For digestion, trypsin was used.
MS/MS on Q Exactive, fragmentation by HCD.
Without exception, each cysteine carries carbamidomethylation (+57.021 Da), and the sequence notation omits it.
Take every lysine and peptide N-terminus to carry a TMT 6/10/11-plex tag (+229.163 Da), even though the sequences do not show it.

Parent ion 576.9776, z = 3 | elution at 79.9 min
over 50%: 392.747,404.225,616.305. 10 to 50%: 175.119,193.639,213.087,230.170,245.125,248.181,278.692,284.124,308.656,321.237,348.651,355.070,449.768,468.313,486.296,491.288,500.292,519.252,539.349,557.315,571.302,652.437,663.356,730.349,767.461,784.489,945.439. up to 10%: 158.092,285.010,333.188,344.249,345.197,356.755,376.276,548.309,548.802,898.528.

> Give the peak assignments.
175.119 (y1), 333.188 (y3), 404.225 (y4), 519.252 (y5), 616.305 (y6), 308.656 (y6 2+), 730.349 (y7), 945.439 (y9), 193.639 (b1 2+), 278.692 (b3 2+), 784.489 (b5), 392.747 (b5 2+), 898.528 (b6), 449.768 (b6 2+), 500.292 (b7 2+), 557.315 (b8 2+), 663.356 (b10 2+), 158.092 (y1-NH3), 245.125 (y2-NH3), 468.313 (b2-NH3), 539.349 (b3-NH3), 652.437 (b4-NH3), 767.461 (b5-NH3), 491.288 (b7-H2O 2+), 548.309 (b8-H2O 2+), 548.802 (b8-NH3 2+), 571.302 (parent-NH3 3+), 213.087 (int. PD), 284.124 (int. PDA), 230.170 (tag ion)

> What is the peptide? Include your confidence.
RVAIDNTNPDAASR, 0.99

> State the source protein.
Bifunctional polynucleotide phosphatase/kinase (PNKP, Q96T60), residues 418 to 431.